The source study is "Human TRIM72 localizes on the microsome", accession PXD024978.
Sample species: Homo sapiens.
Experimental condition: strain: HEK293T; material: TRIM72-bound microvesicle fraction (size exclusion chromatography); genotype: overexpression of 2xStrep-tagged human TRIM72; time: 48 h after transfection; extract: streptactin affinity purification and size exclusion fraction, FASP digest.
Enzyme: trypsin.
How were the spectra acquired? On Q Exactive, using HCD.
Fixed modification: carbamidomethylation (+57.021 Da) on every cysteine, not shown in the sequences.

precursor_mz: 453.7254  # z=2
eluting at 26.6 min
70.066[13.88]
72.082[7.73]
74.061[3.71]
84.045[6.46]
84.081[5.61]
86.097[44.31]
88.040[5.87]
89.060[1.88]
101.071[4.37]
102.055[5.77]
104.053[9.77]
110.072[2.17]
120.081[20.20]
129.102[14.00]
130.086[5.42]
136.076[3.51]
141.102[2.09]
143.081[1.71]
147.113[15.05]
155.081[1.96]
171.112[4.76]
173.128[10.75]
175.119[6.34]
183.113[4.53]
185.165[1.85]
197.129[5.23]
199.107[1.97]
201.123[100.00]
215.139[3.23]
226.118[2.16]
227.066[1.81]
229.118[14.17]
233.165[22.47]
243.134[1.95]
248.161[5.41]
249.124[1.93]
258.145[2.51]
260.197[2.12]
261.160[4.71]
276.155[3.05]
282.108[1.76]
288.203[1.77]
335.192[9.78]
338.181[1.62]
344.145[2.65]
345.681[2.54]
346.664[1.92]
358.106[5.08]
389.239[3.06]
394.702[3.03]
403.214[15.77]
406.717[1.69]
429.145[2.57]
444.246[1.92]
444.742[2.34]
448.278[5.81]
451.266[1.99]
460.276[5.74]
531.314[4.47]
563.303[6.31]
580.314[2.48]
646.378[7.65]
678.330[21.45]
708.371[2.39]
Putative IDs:
- DLDDISTK (0.99)
Mods: none; Explained intensity: 53%; Bond coverage: 6 of 7; From protein: Acidic fibroblast growth factor intracellular-binding protein (FIBP, O43427)
Peaks accounted for:
201.123 → a2
86.097 → imm L/I
678.330 → y6
147.113 → y1
229.118 → b2
129.102 → y1-H2O
335.192 → y3
563.303 → y5
88.040 → a1
448.278 → y4
84.081 → imm K-NH3
130.086 → y1-NH3
248.161 → y2
74.061 → imm T
344.145 → b3